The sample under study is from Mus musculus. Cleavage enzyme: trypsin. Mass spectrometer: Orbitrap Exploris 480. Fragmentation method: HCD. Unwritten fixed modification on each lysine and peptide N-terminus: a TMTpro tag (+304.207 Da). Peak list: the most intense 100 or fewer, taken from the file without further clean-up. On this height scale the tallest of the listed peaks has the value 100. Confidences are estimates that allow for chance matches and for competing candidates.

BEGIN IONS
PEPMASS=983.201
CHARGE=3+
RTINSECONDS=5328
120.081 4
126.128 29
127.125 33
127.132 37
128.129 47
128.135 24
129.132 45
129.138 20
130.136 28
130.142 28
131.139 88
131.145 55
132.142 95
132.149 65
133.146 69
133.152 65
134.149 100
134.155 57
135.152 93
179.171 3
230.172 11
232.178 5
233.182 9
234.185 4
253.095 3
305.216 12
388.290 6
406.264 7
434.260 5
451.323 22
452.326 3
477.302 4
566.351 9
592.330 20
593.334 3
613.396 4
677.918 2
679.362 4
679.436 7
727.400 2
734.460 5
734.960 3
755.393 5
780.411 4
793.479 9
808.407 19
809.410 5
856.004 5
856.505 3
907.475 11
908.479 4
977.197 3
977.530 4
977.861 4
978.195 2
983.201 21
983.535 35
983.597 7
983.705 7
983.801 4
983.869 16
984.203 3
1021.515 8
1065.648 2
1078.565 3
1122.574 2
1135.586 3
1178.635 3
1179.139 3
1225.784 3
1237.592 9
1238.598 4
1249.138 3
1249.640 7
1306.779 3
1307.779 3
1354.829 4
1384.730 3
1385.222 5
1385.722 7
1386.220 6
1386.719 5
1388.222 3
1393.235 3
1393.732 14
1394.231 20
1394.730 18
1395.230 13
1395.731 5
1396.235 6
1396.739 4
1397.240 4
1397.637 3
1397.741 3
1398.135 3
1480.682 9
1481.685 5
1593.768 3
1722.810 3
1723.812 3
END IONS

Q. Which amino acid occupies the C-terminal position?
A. Lysine (K)

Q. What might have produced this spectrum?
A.
1. TADSEVNTDQDIEKNLDK [very strong]

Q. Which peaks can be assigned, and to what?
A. 134.149 is reporter | 132.142 is reporter | 135.152 is reporter | 131.139 is reporter | 133.146 is reporter | 132.149 is reporter | 133.152 is reporter | 134.155 is reporter | 131.145 is reporter | 128.129 is reporter | 129.132 is reporter | 127.132 is reporter | 983.535 is prec(3+) isotope | 127.125 is reporter | 126.128 is reporter | 130.136 is reporter | 130.142 is reporter | 128.135 is reporter | 451.323 is y1 | 983.201 is prec(3+) | 592.330 is b3 | 129.138 is reporter | 808.407 is b5 | 305.216 is cleaved tag | 907.475 is b6 | 566.351 is y2 | 793.479 is y4 | 1237.592 is b9 | 1480.682 is b11 | 1021.515 is b7 | 406.264 is b1 | 1249.640 is b17(2+) isotope | 679.436 is y3 | 734.460 is y7(2+) | 856.004 is y9(2+) | 809.410 is b5 isotope | 1481.685 is b11 isotope | 679.362 is b4 | 1238.598 is b9 isotope | 977.861 is prec-18(3+) 2nd isotope | 613.396 is y5(2+) | 477.302 is b2 | 908.479 is b6 isotope | 977.530 is prec-18(3+) isotope | 780.411 is a5 | 1354.829 is y6 | 734.960 is y7(2+) isotope | 1179.139 is y15(2+) isotope | 1178.635 is y15(2+) | 1249.138 is b17(2+) | 977.197 is prec-18(3+) | 1722.810 is b13 | 593.334 is b3 isotope | 1225.784 is y5 | 856.505 is y9(2+) isotope | 452.326 is y1 isotope | 1593.768 is b12 | 1723.812 is b13 isotope | 677.918 is y6(2+) | 1122.574 is b8 | 978.195 is prec-18(3+) 3rd isotope

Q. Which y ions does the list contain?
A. y1, y2, y3, y4, y5, y6, y7, y9 and y15.

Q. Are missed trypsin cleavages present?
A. Yes, 1; the enzyme did not cut after K14.

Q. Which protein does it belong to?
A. RING finger protein 214 (Rnf214, Q8BFU3), residues 211 to 228.